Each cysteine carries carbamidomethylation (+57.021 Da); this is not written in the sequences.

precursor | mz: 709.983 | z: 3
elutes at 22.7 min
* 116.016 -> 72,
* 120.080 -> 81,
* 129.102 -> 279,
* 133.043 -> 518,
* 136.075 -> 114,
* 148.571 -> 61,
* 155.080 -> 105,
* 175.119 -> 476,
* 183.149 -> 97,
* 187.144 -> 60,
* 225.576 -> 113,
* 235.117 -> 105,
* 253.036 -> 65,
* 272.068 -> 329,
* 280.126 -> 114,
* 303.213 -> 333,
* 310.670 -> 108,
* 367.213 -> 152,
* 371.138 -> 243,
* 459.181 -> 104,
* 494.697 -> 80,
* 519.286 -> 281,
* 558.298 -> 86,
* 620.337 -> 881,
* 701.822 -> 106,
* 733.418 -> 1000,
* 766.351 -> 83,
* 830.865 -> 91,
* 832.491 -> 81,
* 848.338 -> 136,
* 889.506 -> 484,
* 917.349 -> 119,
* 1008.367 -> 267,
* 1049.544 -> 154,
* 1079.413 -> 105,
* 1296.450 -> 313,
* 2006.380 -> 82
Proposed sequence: (pyro)-QCVPHDQCACGVLTSEKR (prob. 0.99)
Modifications: cyclisation to pyroglutamate on the N-terminus | Chemical formula: C85H138N28O30S3 | Protein match: Vitamin K-dependent protein Z (PROZ, P22891) | Position in protein: 164-181 | Organism: Homo sapiens | Neutral mass: 2126.927 Da
Fragment assignments: 133.043: imm(C(cam)), 175.119: y_1, 235.117: int(PH), 272.068: b_2, 303.213: y_2, 310.670: y_5²⁺, 367.213: y_6²⁺, 371.138: b_3, 519.286: y_4, 620.337: y_5, 733.418: y_6, 830.865: y_14²⁺, 832.491: y_7, 848.338: b_7, 889.506: y_8, 1008.367: b_8, 1049.544: y_9, 1079.413: b_9, 1296.450: b_11

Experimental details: The sample was prepared from Homo sapiens. Sample conditions: material: urine; clinical group: healthy; extract: protein fraction (ultrafiltration retentate, digested); fraction: fraction 6; method: LC-MS/MS, Q Exactive. Fragmentation type: HCD.